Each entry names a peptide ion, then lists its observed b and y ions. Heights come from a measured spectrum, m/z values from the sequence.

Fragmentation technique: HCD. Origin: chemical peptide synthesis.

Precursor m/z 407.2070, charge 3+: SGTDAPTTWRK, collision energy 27
145.061 29 b2
147.113 3 y1
245.150 2 y3^2
246.108 5 b3
295.674 7 y4^2
303.214 5 y2
346.198 2 y5^2
361.135 1 b4
394.724 100 y6^2
430.243 67 y7^2
432.173 3 b5
487.756 42 y8^2
489.293 26 y3
537.254 1 b10^2
538.280 34 y9^2
566.791 31 y10^2
590.341 40 y4
691.389 26 y5
788.441 63 y6
859.478 8 y7
974.505 5 y8

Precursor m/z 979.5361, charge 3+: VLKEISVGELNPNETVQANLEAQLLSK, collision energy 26
147.113 22 y1
213.160 13 b2
234.145 57 y2
341.255 13 b3
347.229 26 y3
460.313 39 y4
470.297 30 b4
478.277 26 b9^2
583.381 39 b5
588.372 17 y5
659.409 39 y6
670.413 17 b6
761.909 13 b14^2
769.482 35 b7
788.451 61 y7
812.433 9 b15^2
877.968 39 y16^2
901.535 30 y8
955.546 17 b9
1015.578 65 y9
1068.630 13 b10
1086.615 78 y10
1139.600 9 b21^2
1182.673 61 b11
1214.674 100 y11
1279.726 13 b12
1313.742 26 y12
1393.769 9 b13
1414.790 30 y13
1754.928 9 y16

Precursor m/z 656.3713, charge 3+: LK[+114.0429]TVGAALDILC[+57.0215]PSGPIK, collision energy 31
147.113 12 y1
299.682 4 y6^2
356.229 6 b2
357.250 6 y3
378.224 5 b7^2
379.697 10 y7^2
414.271 13 y4
434.766 4 b8^2
436.239 5 y8^2
457.277 6 b3
492.280 29 b9^2
492.781 11 y9^2
501.303 7 y5
548.822 3 b10^2
556.345 5 b4
598.356 89 y6
613.367 3 b5
642.355 3 y12^2
684.404 24 b6
755.441 61 b7
758.387 100 y7
868.525 11 b8
871.471 86 y8
983.552 71 b9
984.555 38 y9
1096.636 19 b10
1099.582 28 y10

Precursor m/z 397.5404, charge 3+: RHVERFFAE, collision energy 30
147.587 8 b2^2
148.060 60 y1
197.121 2 b3^2
219.098 12 y2
261.643 3 b4^2
294.167 24 b2
339.693 49 b5^2
393.236 4 b3
413.228 47 b6^2
486.762 100 b7^2
522.278 43 b4
669.336 4 y5
798.378 9 y6
897.446 2 y7

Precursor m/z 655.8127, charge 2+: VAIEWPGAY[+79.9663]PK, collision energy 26
171.113 17 b2
244.166 5 y2
284.197 12 b3
356.657 3 y6^2
413.239 15 b4
449.697 11 y7^2
487.195 3 y3
514.218 2 y8^2
558.232 1 y4
570.760 13 y9^2
599.319 11 b5
606.278 2 y10^2
615.254 15 y5
712.307 100 y6
898.386 29 y7
1027.428 17 y8
1067.460 2 b9
1140.513 13 y9
1211.550 4 y10

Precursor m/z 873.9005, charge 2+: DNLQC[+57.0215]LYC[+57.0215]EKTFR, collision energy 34
175.119 20 y1
230.077 100 b2
322.187 9 y2
343.161 31 b3
420.705 1 y6^2
423.235 19 y3
471.220 8 b4
502.237 4 y7^2
551.330 16 y4
558.779 3 y8^2
631.250 7 b5
638.794 9 y9^2
680.373 11 y5
702.824 7 y10^2
759.366 6 y11^2
816.387 4 y12^2
840.403 37 y6
1003.467 45 y7
1116.551 25 y8
1276.581 40 y9
1404.640 11 y10

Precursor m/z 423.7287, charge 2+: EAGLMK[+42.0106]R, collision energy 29
175.119 21 y1
201.087 3 b2
258.108 3 b3
295.178 4 y4^2
345.224 35 y2
476.265 100 y3
589.349 9 y4
646.370 50 y5
717.408 6 y6

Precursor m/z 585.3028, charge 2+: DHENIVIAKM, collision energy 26
150.058 12 y1
253.093 84 b2
278.153 78 y2
349.190 62 y3
354.669 9 b6^2
382.136 32 b3
411.211 11 b7^2
446.730 5 b8^2
462.274 31 y4
496.179 21 b4
510.777 15 b9^2
527.789 45 y9^2
561.343 21 y5
609.263 62 b5
674.427 6 y6
708.331 85 b6
788.470 23 y7
821.415 84 b7
892.452 100 b8
917.512 47 y8
1020.547 3 b9

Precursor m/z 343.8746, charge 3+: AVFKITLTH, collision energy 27
156.077 76 y1
171.113 20 b2
257.124 50 y2
356.721 37 y6^2
370.208 18 y3
430.255 43 y7^2
471.256 52 y4
479.790 9 y8^2
559.360 1 b5
584.340 100 y5
712.435 24 y6
859.504 3 y7

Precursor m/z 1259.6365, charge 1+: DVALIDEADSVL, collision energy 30
215.103 17 b2
286.140 99 b3
399.224 100 b4
512.308 28 b5
627.335 8 b6
756.377 12 b7
827.415 9 b8
942.441 2 b9
1029.474 2 b10

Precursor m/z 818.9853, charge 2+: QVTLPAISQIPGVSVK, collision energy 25
147.113 1 y1
228.134 13 b2
329.182 16 b3
333.213 5 y3
442.266 14 b4
586.356 25 y6
598.356 26 y12^2
610.356 5 b6
654.898 6 y13^2
699.440 4 y7
705.422 4 y14^2
723.440 3 b7
810.472 19 b8
827.499 3 y8
914.531 19 y9
938.531 1 b9
1027.615 6 y10
1051.615 4 b10
1098.652 4 y11
1195.704 100 y12
1308.789 6 y13
1409.836 15 y14

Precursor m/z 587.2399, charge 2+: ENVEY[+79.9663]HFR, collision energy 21
175.119 28 y1
244.093 52 b2
322.187 21 y2
343.161 21 b3
416.163 19 y5^2
459.246 20 y3
465.697 68 y6^2
522.719 50 y7^2
702.276 53 y4
831.319 100 y5
930.387 58 y6
999.361 6 b7